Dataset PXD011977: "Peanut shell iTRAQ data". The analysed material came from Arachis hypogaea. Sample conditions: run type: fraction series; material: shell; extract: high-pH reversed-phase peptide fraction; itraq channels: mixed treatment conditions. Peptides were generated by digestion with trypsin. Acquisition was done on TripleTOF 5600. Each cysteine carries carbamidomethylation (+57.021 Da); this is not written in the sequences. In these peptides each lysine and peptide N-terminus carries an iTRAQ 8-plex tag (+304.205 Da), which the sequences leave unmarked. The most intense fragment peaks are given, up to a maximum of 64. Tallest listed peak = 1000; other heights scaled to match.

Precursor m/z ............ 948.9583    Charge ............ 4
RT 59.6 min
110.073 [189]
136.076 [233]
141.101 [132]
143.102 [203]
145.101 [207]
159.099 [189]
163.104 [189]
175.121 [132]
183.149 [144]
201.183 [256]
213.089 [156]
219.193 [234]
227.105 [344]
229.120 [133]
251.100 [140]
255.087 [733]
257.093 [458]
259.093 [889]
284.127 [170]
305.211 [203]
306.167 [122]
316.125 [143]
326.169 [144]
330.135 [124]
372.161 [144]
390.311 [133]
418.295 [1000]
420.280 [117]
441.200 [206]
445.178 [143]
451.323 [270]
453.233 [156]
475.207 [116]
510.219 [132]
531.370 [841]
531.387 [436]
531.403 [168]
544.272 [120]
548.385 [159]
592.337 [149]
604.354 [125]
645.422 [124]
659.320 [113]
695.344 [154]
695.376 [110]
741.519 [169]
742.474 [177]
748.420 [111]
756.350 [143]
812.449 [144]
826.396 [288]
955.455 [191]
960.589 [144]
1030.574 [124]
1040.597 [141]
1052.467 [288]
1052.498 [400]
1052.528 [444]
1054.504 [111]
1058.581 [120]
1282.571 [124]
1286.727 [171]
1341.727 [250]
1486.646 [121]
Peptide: IIPLDDSLDYGANYAHMLGFDDPEMLEFMR [0.90]
Mods: only the fixed ones
Molecular formula: C163[13C]7H254N39[15N]O52S3
Calculated mass: 3791.7828 Da
Cleavages seen: 13 of 29
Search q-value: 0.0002
Measured neutral mass: 3791.804 Da
Annotation:
110.073 [189] [immonium H]
136.076 [233] [immonium Y]
141.101 [132] [none]
143.102 [203] [none]
145.101 [207] [none]
159.099 [189] [none]
163.104 [189] [none]
175.121 [132] [y1]
183.149 [144] [none]
201.183 [256] [none]
213.089 [156] [none]
219.193 [234] [none]
227.105 [344] [none]
229.120 [133] [none]
251.100 [140] [none]
255.087 [733] [none]
257.093 [458] [none]
259.093 [889] [none]
284.127 [170] [none]
305.211 [203] [none]
306.167 [122] [y2]
316.125 [143] [none]
326.169 [144] [none]
330.135 [124] [none]
372.161 [144] [none]
390.311 [133] [a1]
418.295 [1000] [b1]
420.280 [117] [none]
441.200 [206] [PLDD internal]
445.178 [143] [none]
451.323 [270] [none]
453.233 [156] [y3]
475.207 [116] [none]
510.219 [132] [none]
531.370 [841] [none]
531.387 [436] [b2]
531.403 [168] [none]
544.272 [120] [none]
548.385 [159] [none]
592.337 [149] [none]
604.354 [125] [none]
645.422 [124] [none]
659.320 [113] [none]
695.344 [154] [y5]
695.376 [110] [none]
741.519 [169] [b4]
742.474 [177] [none]
748.420 [111] [none]
756.350 [143] [none]
812.449 [144] [none]
826.396 [288] [y6]
955.455 [191] [y7]
960.589 [144] [none]
1030.574 [124] [none]
1040.597 [141] [b7-H2O]
1052.467 [288] [none]
1052.498 [400] [y8]
1052.528 [444] [none]
1054.504 [111] [none]
1058.581 [120] [none]
1282.571 [124] [y10]
1286.727 [171] [b9]
1341.727 [250] [none]
1486.646 [121] [y12]